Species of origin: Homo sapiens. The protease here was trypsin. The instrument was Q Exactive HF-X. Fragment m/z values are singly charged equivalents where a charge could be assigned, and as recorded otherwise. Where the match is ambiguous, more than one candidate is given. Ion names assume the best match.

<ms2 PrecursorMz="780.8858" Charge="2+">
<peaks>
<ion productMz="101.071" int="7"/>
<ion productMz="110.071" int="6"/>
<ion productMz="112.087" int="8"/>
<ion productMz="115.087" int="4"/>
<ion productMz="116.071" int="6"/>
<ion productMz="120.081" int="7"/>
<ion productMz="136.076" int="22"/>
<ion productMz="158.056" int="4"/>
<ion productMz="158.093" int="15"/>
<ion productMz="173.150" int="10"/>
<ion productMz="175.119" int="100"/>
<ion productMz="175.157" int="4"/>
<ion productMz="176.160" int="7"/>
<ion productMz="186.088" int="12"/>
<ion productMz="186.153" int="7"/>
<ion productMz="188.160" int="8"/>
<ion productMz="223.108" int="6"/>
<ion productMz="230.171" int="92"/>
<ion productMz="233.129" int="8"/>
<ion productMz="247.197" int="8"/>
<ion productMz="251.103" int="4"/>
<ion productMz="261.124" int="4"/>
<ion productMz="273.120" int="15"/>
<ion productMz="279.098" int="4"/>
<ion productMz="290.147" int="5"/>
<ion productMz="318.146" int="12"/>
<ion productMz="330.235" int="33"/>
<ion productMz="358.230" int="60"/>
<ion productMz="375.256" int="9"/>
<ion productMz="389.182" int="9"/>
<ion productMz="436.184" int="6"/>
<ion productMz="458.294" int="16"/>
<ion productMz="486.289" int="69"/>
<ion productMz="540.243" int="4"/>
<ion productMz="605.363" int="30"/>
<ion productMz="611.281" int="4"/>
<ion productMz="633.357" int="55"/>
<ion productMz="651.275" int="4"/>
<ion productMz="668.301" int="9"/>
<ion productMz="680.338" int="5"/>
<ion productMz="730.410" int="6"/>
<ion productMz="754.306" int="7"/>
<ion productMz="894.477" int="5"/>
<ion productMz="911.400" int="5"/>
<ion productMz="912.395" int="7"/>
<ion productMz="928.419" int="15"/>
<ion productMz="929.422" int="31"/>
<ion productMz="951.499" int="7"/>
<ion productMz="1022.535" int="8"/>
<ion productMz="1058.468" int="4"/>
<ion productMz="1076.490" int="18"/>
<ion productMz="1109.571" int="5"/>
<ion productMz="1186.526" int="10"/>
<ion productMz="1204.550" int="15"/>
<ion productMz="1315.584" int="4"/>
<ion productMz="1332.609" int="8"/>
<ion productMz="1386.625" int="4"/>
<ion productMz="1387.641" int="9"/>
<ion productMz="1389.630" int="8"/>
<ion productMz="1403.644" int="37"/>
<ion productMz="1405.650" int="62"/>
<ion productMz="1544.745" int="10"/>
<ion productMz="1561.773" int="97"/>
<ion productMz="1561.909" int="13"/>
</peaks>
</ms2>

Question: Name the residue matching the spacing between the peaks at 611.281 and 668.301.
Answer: Gap: 57.020 | Match: glycine (G) | Residue mass: 57.021

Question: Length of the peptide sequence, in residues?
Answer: Number of residues: 11.

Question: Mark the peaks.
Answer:
* 175.12 = y1
* 290.15 = y2
* 540.24 = y4
* 611.28 = y5
* 668.30 = y6
* 928.42 = y8
* 358.23 = b1
* 486.29 = b2
* 633.36 = b3
* 730.41 = b4
* 158.09 = y1-NH3
* 273.12 = y2-NH3
* 436.18 = y3-NH3
* 651.28 = y6-NH3
* 911.40 = y8-NH3
* 1058.47 = y9-NH3
* 1186.53 = y10-NH3
* 330.24 = a1
* 458.29 = a2
* 605.36 = a3
* 223.11 = internal SY-CO
* 233.13 = internal PY-CO
* 251.10 = internal SY
* 261.12 = internal PY
* 279.10 = internal YD
* 318.15 = internal PYG
* 389.18 = internal PYGA
* 101.07 = Q immonium
* 112.09 = R-NH3 immonium
* 120.08 = F immonium
* 136.08 = Y immonium
* 230.17 = whole tag

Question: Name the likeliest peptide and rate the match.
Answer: [TMT6plex]-QQFPYGASYDR [high, 99%]

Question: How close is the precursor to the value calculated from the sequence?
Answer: m/z (calc) = 780.8858; error = -0.1 ppm.

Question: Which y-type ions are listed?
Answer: y1, y2, y4, y5, y6 and y8.

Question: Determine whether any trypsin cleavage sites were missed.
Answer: Missed cleavages: none.